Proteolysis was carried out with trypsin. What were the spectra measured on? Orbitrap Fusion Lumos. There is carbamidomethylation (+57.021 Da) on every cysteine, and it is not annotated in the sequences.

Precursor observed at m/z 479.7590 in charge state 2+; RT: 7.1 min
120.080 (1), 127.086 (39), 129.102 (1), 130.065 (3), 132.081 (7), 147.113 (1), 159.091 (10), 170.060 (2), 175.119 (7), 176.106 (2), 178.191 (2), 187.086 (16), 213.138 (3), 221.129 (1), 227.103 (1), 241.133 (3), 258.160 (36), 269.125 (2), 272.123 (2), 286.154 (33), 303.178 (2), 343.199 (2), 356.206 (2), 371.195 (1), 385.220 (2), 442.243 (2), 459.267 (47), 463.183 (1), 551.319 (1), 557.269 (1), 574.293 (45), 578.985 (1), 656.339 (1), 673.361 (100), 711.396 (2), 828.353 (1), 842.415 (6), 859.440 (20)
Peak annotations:
m/z 159.091: W immonium
m/z 175.119: y_1
m/z 258.160: a_2
m/z 272.123: internal VDG
m/z 286.154: b_2
m/z 303.178: y_2
m/z 385.220: b_3
m/z 442.243: y_4-NH3
m/z 459.267: y_4
m/z 557.269: b_5
m/z 574.293: y_5
m/z 656.339: b_6
m/z 673.361: y_6
m/z 842.415: y_7-NH3
m/z 859.440: y_7
Call: VWVDGVQR
Confidence in the match: very strong, 99%
Modifications: none | Chemical formula: C43H67N13O12 | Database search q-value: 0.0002